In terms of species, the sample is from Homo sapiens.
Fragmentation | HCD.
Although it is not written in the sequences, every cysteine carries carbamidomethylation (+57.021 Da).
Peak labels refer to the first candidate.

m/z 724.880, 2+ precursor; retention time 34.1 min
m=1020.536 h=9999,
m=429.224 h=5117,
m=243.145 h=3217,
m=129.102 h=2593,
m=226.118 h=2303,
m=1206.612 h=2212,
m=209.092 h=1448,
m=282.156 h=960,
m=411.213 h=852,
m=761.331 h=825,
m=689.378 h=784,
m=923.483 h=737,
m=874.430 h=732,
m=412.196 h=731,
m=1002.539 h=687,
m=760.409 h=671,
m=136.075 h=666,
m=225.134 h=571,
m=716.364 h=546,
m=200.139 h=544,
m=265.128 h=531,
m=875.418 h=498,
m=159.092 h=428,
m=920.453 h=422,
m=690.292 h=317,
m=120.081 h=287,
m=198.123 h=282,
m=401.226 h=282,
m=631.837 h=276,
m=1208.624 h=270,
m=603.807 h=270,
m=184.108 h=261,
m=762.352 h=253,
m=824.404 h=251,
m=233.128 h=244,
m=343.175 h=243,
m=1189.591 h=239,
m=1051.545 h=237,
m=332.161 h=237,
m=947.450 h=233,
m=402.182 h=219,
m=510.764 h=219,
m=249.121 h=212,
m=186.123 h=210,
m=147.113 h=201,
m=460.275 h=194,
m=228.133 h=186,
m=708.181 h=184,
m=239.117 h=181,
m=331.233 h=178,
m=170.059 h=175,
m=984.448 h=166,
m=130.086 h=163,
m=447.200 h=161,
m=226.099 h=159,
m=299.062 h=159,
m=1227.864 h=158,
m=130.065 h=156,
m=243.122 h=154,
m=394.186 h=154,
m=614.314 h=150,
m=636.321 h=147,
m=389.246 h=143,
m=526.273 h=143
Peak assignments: 129.102 y1-H2O | 130.086 y1-NH3 | 136.075 Y immonium | 147.113 y1 | 159.092 W immonium | 186.123 internal GK | 225.134 b3-H2O | 226.118 b3-NH3 | 243.145 b3 | 331.233 y3 | 332.161 internal PYA | 401.226 a4 | 411.213 b4-H2O | 412.196 b4-NH3 | 429.224 b4 | 447.200 internal WPY | 460.275 y4 | 510.764 y10++ | 526.273 b5 | 603.807 y11++ | 689.378 y7 | 716.364 p-NH3++ | 760.409 y8 | 923.483 y9 | 1002.539 y10-H2O | 1020.536 y10 | 1189.591 y11-NH3 | 1206.612 y11
Rank 1: GGKWPYAGTAEAIK
Certainty: 0.99
Elemental formula: C67H101N17O19
Calculated monoisotopic mass: 1447.7460 Da
Intensity explained: 75%
Organism: Homo sapiens
Stretches of unproven order: G1-K3, G8-A10, A12-I13